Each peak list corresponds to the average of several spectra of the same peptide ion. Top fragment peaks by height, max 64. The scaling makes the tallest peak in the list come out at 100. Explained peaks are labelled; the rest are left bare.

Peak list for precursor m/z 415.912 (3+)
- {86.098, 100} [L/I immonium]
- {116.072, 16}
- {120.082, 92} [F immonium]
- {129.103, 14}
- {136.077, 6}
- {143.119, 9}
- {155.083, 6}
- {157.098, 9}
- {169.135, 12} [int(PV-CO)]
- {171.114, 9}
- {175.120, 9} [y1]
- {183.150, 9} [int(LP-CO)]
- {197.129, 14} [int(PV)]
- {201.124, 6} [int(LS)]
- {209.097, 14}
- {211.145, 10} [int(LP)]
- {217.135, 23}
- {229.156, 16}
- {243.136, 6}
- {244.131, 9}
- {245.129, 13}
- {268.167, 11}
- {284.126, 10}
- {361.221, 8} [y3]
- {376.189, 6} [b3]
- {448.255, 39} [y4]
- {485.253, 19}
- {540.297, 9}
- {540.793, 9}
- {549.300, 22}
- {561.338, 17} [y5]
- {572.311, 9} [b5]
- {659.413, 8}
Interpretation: FDLPVLLSVSR
Conf.: almost certain
Modifications: none
Molecular formula: C58H96N14O16
Matched intensity: 58%
Cleavages seen: 6 of 10
Order not shown by the fragments: F1-L3, P4-V5, V9-S10

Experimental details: Species of origin: Escherichia coli. The peptide ions were fragmented by HCD.